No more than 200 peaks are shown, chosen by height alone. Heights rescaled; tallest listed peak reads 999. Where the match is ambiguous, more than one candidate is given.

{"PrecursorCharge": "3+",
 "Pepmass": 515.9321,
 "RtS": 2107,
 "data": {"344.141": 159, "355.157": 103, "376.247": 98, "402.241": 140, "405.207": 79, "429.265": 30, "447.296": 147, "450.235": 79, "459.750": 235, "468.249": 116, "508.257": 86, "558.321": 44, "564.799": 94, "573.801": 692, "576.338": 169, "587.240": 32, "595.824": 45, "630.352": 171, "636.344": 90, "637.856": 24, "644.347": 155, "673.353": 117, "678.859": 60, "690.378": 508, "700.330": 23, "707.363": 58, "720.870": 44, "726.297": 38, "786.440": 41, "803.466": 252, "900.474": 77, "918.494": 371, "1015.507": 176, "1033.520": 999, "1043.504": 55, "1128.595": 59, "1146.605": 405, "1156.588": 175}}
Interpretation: DGNILDDLNEATKK
Match confidence: secure, 99%
Modified residues: none
Molecular formula: C64H108N18O26
Calculated mass: 1544.7682 Da
Cleavages seen: 8 of 13
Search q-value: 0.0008
Measured neutral mass: 1544.774 Da
Specificity: one end was not made by the enzyme
Assigned peaks: 402.241 [y7++]; 447.296 [y4+]; 459.750 [y8++]; 508.257 [y9-H2O++]; 558.321 [y5-H2O+]; 564.799 [y10-H2O++]; 573.801 [y10++]; 576.338 [y5+]; 630.352 [y11++]; 673.353 [y6-NH3+]; 678.859 [y12-NH3++]; 690.378 [y6+]; 707.363 [y13-NH3++]; 726.297 [b7-NH3+]; 786.440 [y7-NH3+]; 803.466 [y7+]; 900.474 [y8-H2O+]; 918.494 [y8+]; 1015.507 [y9-H2O+]; 1033.520 [y9+]; 1128.595 [y10-H2O+]; 1146.605 [y10+]

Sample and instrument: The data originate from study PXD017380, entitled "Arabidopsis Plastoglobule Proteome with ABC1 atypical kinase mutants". Species of origin: Arabidopsis thaliana. Sample conditions: strain: Col-0; time: 2.5 weeks growth; medium: soil, 16 hour photoperiod. The peptides result from digestion with trypsin. The mass spectrometer used for acquisition was Q Exactive.